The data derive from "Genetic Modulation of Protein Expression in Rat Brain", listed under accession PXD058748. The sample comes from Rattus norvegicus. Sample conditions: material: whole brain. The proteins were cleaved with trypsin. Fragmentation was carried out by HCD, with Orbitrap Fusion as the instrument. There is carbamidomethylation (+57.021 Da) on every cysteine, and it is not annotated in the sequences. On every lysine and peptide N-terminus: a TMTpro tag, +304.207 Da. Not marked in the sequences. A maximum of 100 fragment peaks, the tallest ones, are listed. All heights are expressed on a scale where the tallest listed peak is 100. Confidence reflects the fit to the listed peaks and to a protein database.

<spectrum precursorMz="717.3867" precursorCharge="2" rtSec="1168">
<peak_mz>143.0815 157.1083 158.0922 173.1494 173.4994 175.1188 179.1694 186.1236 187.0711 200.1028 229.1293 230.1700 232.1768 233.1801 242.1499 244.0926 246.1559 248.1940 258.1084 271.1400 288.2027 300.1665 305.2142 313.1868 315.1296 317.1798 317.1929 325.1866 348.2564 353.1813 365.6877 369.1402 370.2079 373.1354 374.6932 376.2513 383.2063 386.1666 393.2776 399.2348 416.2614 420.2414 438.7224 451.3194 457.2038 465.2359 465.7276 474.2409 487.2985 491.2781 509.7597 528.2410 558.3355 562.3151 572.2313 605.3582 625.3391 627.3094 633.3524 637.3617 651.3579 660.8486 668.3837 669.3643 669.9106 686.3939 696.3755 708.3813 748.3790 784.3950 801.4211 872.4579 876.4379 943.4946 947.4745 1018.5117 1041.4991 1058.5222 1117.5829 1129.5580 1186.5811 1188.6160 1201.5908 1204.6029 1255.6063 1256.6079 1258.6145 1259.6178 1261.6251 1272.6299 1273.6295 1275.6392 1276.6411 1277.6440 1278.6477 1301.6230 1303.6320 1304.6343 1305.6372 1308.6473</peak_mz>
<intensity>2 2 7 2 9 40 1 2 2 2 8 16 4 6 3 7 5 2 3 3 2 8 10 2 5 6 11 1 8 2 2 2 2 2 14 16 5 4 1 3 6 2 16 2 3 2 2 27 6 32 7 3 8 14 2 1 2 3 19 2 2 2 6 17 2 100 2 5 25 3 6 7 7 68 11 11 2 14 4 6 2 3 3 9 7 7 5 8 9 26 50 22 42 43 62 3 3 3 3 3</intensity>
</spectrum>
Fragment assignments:
m/z 175.1188: y1
m/z 246.1559: y2
m/z 317.1929: y3
m/z 416.2614: y4
m/z 487.2985: y5
m/z 558.3355: y6
m/z 686.3939: y7
m/z 801.4211: y8
m/z 872.4579: y9
m/z 943.4946: y10
m/z 1058.5222: y11
m/z 376.2513: b1
m/z 491.2781: b2
m/z 562.3151: b3
m/z 633.3524: b4
m/z 748.3790: b5
m/z 876.4379: b6
m/z 947.4745: b7
m/z 1018.5117: b8
m/z 1117.5829: b9
m/z 1188.6160: b10
m/z 157.1083: y1-H2O
m/z 158.0922: y1-NH3
m/z 229.1293: y2-NH3
m/z 300.1665: y3-NH3
m/z 399.2348: y4-NH3
m/z 669.3643: y7-NH3
m/z 784.3950: y8-NH3
m/z 1041.4991: y11-NH3
m/z 348.2564: a1
m/z 605.3582: a4
m/z 708.3813: parent-H2O^2
m/z 143.0815: AA internal
m/z 187.0711: DA internal
m/z 200.1028: QA internal
m/z 242.1499: AAV internal
m/z 244.0926: DQ internal
m/z 258.1084: DAA internal
m/z 271.1400: QAA internal
m/z 313.1868: AAVA internal
m/z 315.1296: ADQ internal
m/z 370.2079: QAAV internal
m/z 373.1354: DAAD internal
m/z 386.1666: AADQ internal
m/z 305.2142: whole tag
Leading candidate: ADAADQAAVAAR
Match confidence: 99%
Chemical formula: C53[13C]7H101N17[15N]2O21; Precursor mass error: -0.5 ppm; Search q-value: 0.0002; Protein match: Junctophilin (Jph1, A6JF93); Stretches of unproven order: none